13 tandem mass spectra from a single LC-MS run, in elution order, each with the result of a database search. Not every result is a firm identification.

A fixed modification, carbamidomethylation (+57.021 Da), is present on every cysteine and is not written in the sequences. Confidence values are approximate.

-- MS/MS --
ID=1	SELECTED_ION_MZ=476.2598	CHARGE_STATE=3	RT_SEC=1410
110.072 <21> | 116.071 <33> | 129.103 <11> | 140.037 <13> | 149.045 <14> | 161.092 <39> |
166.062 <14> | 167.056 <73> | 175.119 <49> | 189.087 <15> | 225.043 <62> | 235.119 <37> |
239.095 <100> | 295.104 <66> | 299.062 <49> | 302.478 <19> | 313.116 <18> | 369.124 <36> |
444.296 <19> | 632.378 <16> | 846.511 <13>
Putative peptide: TSSPHATLSTGIVR (strong)
Calculated monoisotopic mass: 1425.7576 Da
Precursor mass error: -0.0 ppm
Peaks accounted for: 175.119 is y1 | 444.296 is y4 | 632.378 is y6 | 846.511 is y8 | 189.087 is b2 | 161.092 is a2 | 110.072 is imm. H

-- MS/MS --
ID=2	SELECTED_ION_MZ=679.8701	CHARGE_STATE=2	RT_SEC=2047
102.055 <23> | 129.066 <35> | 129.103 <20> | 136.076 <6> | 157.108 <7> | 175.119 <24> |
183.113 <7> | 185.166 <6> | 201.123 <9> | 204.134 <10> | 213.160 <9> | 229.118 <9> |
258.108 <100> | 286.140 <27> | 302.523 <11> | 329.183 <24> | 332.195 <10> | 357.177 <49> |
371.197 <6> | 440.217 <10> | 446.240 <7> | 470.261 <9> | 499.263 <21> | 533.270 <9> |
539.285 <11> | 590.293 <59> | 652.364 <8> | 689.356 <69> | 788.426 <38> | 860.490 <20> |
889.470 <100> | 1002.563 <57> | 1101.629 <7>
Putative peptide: AGEVVSGTEIAAVR (strong)
Calculated monoisotopic mass: 1357.7201 Da
Precursor mass error: +4.0 ppm
Peaks accounted for: 175.119 is y1 | 1002.563 is y10 | 1101.629 is y11 | 129.066 is b2 | 258.108 is b3 | 357.177 is b4 | 157.108 is y1-H2O | 329.183 is a4 | 286.140 is GEV internal | 102.055 is imm. E

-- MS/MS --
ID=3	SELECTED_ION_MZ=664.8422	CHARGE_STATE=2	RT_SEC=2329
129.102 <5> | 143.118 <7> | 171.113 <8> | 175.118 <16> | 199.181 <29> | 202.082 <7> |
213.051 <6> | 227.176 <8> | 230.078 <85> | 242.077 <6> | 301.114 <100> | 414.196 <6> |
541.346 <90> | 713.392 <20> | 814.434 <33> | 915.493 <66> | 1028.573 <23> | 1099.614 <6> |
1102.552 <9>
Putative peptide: NDALTTGDPVAVR (very strong)
Calculated monoisotopic mass: 1327.6732 Da
Precursor mass error: -2.5 ppm
Peaks accounted for: 175.118 is y1 | 541.346 is y5 | 713.392 is y7 | 814.434 is y8 | 915.493 is y9 | 1028.573 is y10 | 1099.614 is y11 | 230.078 is b2 | 301.114 is b3 | 414.196 is b4 | 213.051 is b2-NH3 | 202.082 is a2 | 143.118 is VA-CO internal | 171.113 is VA internal

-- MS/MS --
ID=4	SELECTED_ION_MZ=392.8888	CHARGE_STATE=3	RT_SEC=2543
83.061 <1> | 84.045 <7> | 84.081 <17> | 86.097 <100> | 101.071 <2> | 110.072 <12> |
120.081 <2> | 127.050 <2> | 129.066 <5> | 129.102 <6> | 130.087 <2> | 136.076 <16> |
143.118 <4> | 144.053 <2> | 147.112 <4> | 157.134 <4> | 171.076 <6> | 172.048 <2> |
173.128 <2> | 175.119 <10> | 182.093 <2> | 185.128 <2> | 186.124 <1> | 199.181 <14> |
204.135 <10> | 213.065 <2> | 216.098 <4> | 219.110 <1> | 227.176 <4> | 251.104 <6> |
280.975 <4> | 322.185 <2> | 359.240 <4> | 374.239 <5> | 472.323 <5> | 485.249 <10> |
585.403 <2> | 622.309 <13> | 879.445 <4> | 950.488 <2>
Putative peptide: IIAGSIHYFR (moderate) or ILAGSIHYFR (very weak)
Mass alone cannot separate the I and L versions.
Peaks accounted for for the first candidate: 175.119 is y1 | 322.185 is y2 | 485.249 is y3 | 622.309 is y4 | 879.445 is y7 | 950.488 is y8 | 227.176 is b2 | 199.181 is a2 | 101.071 is AG-CO internal | 129.066 is AG internal | 157.134 is IA-CO internal | 185.128 is IA internal | 216.098 is AGS internal | 86.097 is imm. L/I | 110.072 is imm. H | 120.081 is imm. F | 136.076 is imm. Y

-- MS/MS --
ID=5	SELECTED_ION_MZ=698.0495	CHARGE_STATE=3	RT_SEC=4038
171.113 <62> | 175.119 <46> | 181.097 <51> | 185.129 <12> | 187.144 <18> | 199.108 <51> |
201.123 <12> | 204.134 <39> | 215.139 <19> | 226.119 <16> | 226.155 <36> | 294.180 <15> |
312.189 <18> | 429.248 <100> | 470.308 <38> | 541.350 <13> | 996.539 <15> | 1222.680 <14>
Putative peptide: PTIVVDVM[+15.9949]PKPELLDPQGK (strong)
Calculated monoisotopic mass: 2091.1286 Da
Precursor mass error: -0.9 ppm
Peaks accounted for: 204.134 is y2 | 429.248 is y4 | 996.539 is y9 | 199.108 is b2 | 312.189 is b3 | 181.097 is b2-H2O | 294.180 is b3-H2O | 171.113 is a2 | 187.144 is TI-CO internal | 215.139 is TI internal | 226.119 is PQ internal | 226.155 is PK internal

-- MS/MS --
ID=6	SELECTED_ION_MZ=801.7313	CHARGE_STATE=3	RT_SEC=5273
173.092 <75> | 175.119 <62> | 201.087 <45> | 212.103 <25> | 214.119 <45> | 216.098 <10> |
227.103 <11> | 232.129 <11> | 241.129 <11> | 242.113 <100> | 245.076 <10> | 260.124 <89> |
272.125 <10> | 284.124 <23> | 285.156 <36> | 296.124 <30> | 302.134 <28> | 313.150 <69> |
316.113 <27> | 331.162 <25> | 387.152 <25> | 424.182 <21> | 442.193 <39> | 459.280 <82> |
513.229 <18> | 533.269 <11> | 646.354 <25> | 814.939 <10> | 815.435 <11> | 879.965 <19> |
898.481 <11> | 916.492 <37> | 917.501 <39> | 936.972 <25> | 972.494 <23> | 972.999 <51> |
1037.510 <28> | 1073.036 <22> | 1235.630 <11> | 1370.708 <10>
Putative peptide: TGTAEADEAAVTALADLTGADQRR (strong)
Calculated monoisotopic mass: 2402.1674 Da
Precursor mass error: +2.0 ppm
Peaks accounted for: 175.119 is y1 | 459.280 is y3 | 916.492 is y8 | 814.939 is y16++ | 936.972 is y18++ | 972.494 is y19++ | 260.124 is b3 | 331.162 is b4 | 898.481 is y8-H2O | 1370.708 is y13-NH3 | 242.113 is b3-H2O | 313.150 is b4-H2O | 442.193 is b5-H2O | 513.229 is b6-H2O | 232.129 is a3 | 173.092 is TA internal | 201.087 is AE internal | 245.076 is DE internal | 272.125 is AEA internal | 284.124 is TAE-H2O internal | 302.134 is TAE internal | 316.113 is EAD internal | 387.152 is AEAD internal | 815.435 is y16++ isotope | 917.501 is y8 isotope | 972.999 is y19++ isotope

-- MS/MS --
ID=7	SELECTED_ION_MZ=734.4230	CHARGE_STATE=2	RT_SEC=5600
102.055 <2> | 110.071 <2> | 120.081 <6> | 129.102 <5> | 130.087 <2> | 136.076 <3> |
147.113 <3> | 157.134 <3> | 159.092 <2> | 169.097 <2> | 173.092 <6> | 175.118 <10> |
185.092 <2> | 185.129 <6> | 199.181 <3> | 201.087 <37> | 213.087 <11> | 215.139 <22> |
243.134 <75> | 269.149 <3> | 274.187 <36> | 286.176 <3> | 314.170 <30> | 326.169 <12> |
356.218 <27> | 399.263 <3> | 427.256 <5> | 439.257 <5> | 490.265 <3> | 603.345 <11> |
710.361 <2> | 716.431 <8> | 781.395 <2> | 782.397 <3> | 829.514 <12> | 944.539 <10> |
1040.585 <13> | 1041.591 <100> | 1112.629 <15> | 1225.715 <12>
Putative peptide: LELAPDIIITDVR (very strong)
Calculated monoisotopic mass: 1466.8344 Da
Precursor mass error: -2.0 ppm
Peaks accounted for: 175.118 is y1 | 274.187 is y2 | 490.265 is y4 | 603.345 is y5 | 716.431 is y6 | 829.514 is y7 | 944.539 is y8 | 1041.591 is y9 | 1112.629 is y10 | 1225.715 is y11 | 243.134 is b2 | 356.218 is b3 | 427.256 is b4 | 215.139 is a2 | 399.263 is a4 | 157.134 is LA-CO internal | 169.097 is AP internal | 185.092 is PD-CO internal | 185.129 is LA internal | 213.087 is PD internal | 314.170 is ELA internal | 326.169 is PDI internal | 439.257 is PDII internal | 102.055 is imm. E

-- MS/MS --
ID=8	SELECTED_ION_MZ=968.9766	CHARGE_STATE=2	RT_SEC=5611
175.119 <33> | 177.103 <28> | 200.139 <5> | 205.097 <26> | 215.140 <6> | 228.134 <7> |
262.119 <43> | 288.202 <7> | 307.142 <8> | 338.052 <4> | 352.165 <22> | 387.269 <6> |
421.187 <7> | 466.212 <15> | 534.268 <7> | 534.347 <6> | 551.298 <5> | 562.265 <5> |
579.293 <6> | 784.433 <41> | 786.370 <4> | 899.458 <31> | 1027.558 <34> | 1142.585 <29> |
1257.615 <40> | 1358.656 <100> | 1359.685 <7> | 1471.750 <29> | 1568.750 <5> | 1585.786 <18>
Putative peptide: GFFNLTDDKDSYFVLR (very strong)
Calculated monoisotopic mass: 1935.9367 Da
Precursor mass error: +1.0 ppm
Peaks accounted for: 175.119 is y1 | 288.202 is y2 | 387.269 is y3 | 534.347 is y4 | 784.433 is y6 | 899.458 is y7 | 1027.558 is y8 | 1142.585 is y9 | 1257.615 is y10 | 1358.656 is y11 | 1471.750 is y12 | 1585.786 is y13 | 205.097 is b2 | 352.165 is b3 | 466.212 is b4 | 579.293 is b5 | 1568.750 is y13-NH3 | 562.265 is b5-NH3 | 177.103 is a2 | 551.298 is a5 | 200.139 is NL-CO internal | 215.140 is LT internal | 228.134 is NL internal | 262.119 is FN internal

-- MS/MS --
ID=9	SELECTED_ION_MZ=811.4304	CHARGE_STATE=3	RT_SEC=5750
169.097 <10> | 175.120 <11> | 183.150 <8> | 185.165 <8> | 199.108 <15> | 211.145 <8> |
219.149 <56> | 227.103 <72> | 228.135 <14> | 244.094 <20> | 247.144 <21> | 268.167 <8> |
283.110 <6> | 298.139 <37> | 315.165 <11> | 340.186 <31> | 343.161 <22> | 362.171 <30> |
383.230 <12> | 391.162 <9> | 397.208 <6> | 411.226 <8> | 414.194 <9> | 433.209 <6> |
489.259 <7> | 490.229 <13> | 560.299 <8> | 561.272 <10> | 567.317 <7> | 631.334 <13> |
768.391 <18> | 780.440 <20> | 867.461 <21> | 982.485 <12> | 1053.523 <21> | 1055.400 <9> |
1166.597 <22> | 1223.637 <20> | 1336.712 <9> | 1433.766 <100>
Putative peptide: FVDAGVAPEIPLGLADVHAAWQR (very strong)
Calculated monoisotopic mass: 2431.2648 Da
Precursor mass error: +1.9 ppm
Peaks accounted for: 175.120 is y1 | 489.259 is y3 | 560.299 is y4 | 631.334 is y5 | 768.391 is y6 | 867.461 is y7 | 982.485 is y8 | 1053.523 is y9 | 1166.597 is y10 | 1223.637 is y11 | 1336.712 is y12 | 1433.766 is y13 | 247.144 is b2 | 362.171 is b3 | 433.209 is b4 | 490.229 is b5 | 219.149 is a2 | 169.097 is AP internal | 183.150 is IP-CO internal | 199.108 is PE-CO internal | 211.145 is IP internal | 227.103 is PE internal | 228.135 is AGV internal | 244.094 is DAG internal | 268.167 is VAP internal | 298.139 is APE internal | 340.186 is PEI internal | 343.161 is VDAG internal | 397.208 is VAPE internal | 411.226 is APEI internal | 567.317 is PLGLAD internal

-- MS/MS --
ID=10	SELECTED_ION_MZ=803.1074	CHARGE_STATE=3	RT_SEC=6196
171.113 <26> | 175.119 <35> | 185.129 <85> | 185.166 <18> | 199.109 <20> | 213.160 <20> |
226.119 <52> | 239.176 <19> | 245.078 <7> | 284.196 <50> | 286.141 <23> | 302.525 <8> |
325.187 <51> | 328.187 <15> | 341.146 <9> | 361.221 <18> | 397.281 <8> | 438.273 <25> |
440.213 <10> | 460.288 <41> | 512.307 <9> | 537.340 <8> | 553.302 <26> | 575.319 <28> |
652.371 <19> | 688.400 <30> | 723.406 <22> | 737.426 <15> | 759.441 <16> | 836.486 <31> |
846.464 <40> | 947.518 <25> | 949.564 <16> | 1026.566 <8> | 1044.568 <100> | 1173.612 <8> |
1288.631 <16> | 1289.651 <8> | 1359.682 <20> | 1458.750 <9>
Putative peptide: ALVLDPQVIVADEPTSALDVSVR (very strong)
Calculated monoisotopic mass: 2406.3006 Da
Precursor mass error: -0.1 ppm
Peaks accounted for: 175.119 is y1 | 361.221 is y3 | 460.288 is y4 | 575.319 is y5 | 688.400 is y6 | 759.441 is y7 | 846.464 is y8 | 947.518 is y9 | 1044.568 is y10 | 1173.612 is y11 | 1288.631 is y12 | 1359.682 is y13 | 1458.750 is y14 | 185.129 is b2 | 284.196 is b3 | 397.281 is b4 | 512.307 is b5 | 737.426 is b7 | 836.486 is b8 | 949.564 is b9 | 1026.566 is y10-H2O | 171.113 is VA internal | 185.166 is LV-CO internal | 199.109 is PT internal | 213.160 is LV internal | 226.119 is PQ internal | 245.078 is DE internal | 286.141 is VAD internal | 325.187 is PQV internal | 328.187 is VLD internal | 341.146 is DPQ internal | 438.273 is PQVI internal | 440.213 is DPQV internal | 537.340 is PQVIV internal

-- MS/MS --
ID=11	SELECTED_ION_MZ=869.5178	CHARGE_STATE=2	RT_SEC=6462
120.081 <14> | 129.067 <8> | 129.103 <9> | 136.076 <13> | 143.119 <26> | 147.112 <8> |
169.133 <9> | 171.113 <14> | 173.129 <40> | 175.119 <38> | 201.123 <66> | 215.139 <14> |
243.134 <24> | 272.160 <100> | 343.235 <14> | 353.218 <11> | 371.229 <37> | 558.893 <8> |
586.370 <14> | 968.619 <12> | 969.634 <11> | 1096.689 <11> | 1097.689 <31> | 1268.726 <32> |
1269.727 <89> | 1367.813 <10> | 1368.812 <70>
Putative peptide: TVAVVGDGAVGLLGVLAAR (strong)
Calculated monoisotopic mass: 1737.0149 Da
Precursor mass error: +3.6 ppm
Peaks accounted for: 175.119 is y1 | 586.370 is y6 | 968.619 is y10 | 1096.689 is y12 | 1268.726 is y14 | 1367.813 is y15 | 201.123 is b2 | 272.160 is b3 | 371.229 is b4 | 353.218 is b4-H2O | 173.129 is a2 | 343.235 is a4 | 129.067 is GA internal | 143.119 is VA-CO internal | 171.113 is VA internal

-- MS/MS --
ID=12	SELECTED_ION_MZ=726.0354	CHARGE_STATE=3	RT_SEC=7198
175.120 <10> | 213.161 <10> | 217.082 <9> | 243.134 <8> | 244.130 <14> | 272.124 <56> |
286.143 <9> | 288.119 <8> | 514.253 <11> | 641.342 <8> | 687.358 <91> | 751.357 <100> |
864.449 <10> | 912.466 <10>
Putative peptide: DGVIEIEGVISEALPNAM[+15.9949]FR (strong)
Calculated monoisotopic mass: 2175.0882 Da
Precursor mass error: -1.7 ppm
Peaks accounted for: 175.120 is y1 | 751.357 is y6 | 864.449 is y7 | 272.124 is b3 | 514.253 is b5 | 912.466 is b9 | 687.358 is y6-CH4SO | 244.130 is a3 | 213.161 is VI internal | 217.082 is SE internal | 243.134 is IE internal | 286.143 is EGV internal | 288.119 is SEA internal

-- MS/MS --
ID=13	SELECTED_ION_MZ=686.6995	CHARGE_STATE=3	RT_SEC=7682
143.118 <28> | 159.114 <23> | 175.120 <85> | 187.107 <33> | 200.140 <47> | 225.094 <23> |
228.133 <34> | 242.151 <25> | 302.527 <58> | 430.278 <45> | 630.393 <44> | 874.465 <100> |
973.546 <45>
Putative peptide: VSSVDAEALAAAVDETVAALR (strong)
Calculated monoisotopic mass: 2057.0641 Da
Precursor mass error: +6.1 ppm
Peaks accounted for: 175.120 is y1 | 430.278 is y4 | 630.393 is y6 | 874.465 is y8 | 973.546 is y9 | 187.107 is b2 | 159.114 is a2 | 242.151 is AAV internal

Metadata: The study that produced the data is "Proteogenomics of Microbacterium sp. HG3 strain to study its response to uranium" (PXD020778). organism=Microbacterium sp. The sample: strain: HG3. The proteins underwent trypsin digestion. Data were collected on Q Exactive HF.